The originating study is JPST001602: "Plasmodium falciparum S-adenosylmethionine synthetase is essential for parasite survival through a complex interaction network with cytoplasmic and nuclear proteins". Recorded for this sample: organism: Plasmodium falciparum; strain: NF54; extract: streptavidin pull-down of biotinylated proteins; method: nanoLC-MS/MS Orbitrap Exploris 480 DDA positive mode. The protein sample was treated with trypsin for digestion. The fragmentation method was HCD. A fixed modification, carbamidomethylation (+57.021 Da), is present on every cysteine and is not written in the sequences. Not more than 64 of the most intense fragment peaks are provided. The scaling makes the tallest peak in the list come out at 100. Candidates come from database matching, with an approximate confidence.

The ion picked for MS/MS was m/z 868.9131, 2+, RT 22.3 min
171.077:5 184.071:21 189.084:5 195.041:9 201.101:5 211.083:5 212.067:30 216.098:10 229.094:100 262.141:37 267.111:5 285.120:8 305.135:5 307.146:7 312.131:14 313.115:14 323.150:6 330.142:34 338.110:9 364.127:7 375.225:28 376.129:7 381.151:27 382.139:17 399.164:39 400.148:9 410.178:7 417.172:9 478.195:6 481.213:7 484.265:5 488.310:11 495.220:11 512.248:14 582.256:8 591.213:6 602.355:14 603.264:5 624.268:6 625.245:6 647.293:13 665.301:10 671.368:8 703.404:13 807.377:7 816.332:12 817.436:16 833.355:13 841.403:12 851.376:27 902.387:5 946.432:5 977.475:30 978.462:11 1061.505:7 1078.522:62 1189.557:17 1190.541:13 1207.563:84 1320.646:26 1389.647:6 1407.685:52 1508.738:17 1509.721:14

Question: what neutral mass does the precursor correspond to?
Computed: 1735.812 Da. Method: (m/z − 1.00728) × 2.

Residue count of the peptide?
It has 15 residues.

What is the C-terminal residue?
K = lysine.

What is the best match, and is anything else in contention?
NNTSIETCNTNIIDK
Confidence: firm

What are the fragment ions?
229.09 is b2; 1207.56 is y10; 1078.52 is y9; 1407.69 is y12; 399.16 is b4-H2O; 262.14 is y2; 330.14 is b3; 212.07 is b2-NH3; 977.48 is y8; 375.23 is y3; 1320.65 is y11; 1508.74 is y13; 1189.56 is y10-H2O; 817.44 is y7; 512.25 is b5-H2O; 312.13 is b3-H2O; 313.12 is b3-NH3; 602.36 is y5; 1190.54 is y10-NH3; 703.40 is y6; 488.31 is y4; 216.10 is internal NT; 417.17 is b4; 400.15 is b4-NH3; 376.13 is internal TCN; 1061.51 is y9-NH3; 201.10 is a2; 211.08 is b2-H2O

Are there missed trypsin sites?
There are none.

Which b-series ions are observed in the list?
b2, b3 and b4.

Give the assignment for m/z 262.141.
The signal at m/z 262.141 is annotated y2: the last 2 residues (DK), charge 1+.